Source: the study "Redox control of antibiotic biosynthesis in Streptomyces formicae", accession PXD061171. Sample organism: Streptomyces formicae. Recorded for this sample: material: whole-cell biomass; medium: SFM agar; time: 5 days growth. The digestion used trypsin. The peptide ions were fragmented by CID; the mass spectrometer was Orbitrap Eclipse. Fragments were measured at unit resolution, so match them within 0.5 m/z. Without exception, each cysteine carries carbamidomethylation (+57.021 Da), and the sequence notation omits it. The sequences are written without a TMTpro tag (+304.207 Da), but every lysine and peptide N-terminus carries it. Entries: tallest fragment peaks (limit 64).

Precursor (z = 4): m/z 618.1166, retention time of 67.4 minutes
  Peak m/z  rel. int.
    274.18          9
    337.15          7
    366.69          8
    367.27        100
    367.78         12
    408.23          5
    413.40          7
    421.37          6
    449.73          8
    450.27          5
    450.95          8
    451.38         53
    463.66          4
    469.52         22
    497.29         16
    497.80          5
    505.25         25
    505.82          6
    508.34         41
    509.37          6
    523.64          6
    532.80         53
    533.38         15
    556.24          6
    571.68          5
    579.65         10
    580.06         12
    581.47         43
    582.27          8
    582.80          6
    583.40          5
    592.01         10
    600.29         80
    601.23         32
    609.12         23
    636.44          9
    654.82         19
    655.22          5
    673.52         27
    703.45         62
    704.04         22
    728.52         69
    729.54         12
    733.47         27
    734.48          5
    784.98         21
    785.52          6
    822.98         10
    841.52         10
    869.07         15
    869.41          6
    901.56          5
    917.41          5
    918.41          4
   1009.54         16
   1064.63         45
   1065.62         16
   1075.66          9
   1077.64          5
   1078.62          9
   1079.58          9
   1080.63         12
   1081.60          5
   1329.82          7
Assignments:
y5++	367.27
y1	451.38
b8++	497.29
y2	508.34
y2 iso1	509.37
b9++	532.80
b10++	581.47
y4	636.44
y12++	654.82
y13++	703.45
b5	728.52
b5 iso1	729.54
y5	733.47
y5 iso1	734.48
b15++	784.98
y16++	822.98
b17++	869.07
y7	901.56
b9	1064.63
b9 iso1	1065.62
b12	1329.82
Leading candidate: LAAPAPPAAPPAPAAPAPGAGK, 99%
Theoretical neutral mass: 2468.4401 Da
Explained intensity: 56%
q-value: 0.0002
Protein: Tellurium resistance protein TerD (KY5_1814, A0A291Q5E9)
Residues: 204-225
Measured neutral mass: 2468.437 Da
Residues whose order the peaks leave open: L1-A5, P7-A8, P11-A12, P13-A15, P16-A17, G19-A20